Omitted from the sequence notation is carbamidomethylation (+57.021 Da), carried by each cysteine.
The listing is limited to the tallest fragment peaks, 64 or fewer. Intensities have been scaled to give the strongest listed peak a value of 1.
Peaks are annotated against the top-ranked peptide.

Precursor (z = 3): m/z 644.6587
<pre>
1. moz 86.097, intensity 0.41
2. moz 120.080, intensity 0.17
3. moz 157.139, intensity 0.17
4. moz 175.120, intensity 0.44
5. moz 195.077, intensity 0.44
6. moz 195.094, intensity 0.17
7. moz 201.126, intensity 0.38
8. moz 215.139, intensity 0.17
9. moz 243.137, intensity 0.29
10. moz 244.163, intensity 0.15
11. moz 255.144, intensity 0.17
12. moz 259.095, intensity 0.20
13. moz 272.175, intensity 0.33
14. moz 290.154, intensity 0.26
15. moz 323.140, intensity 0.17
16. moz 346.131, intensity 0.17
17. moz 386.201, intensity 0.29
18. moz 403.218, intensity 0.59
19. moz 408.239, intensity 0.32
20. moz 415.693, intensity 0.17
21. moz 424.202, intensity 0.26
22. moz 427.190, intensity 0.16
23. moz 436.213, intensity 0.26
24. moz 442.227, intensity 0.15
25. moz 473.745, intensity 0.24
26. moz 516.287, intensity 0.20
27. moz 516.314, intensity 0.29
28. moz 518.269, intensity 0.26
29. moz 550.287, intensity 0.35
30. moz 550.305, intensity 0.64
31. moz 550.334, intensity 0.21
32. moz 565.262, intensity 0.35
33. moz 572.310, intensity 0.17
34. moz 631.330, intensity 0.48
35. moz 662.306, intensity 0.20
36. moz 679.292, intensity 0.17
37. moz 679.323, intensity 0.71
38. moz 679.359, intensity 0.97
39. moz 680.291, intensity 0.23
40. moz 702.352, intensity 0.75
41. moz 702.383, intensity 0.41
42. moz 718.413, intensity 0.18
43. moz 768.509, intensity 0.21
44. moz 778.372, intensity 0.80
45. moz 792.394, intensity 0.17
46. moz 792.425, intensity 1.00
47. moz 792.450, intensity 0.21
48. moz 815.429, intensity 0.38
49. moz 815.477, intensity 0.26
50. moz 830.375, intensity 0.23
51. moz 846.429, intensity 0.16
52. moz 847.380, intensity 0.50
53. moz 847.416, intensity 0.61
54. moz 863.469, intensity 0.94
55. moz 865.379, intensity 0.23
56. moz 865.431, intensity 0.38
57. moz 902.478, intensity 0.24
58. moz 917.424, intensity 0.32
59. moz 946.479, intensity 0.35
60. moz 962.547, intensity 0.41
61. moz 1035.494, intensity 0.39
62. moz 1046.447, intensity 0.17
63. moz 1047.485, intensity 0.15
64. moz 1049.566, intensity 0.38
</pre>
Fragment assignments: y1 = 175.120; y2 = 272.175; y3 = 403.218; y4 = 516.287; y5 = 631.330; y6 = 702.352; y7 = 815.429; y8 = 902.478; b2 = 243.137; b8 = 917.424; y2-NH3 = 255.144; a2 = 215.139; imm. L/I = 86.097
First choice: IEESITEDLSLADLMPR (almost certain)
Formula: C82H138N20O31S
Calculated monoisotopic mass: 1930.9558 Da
Explained intensity: 22%
Taxon: Homo sapiens

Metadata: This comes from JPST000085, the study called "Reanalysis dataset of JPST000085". Sample species: Homo sapiens. Recorded for this sample: strain: 585A1 induced pluripotent stem cell line; material: cells. The peptides come from proteins digested with trypsin. The peptides were measured on TripleTOF 5600.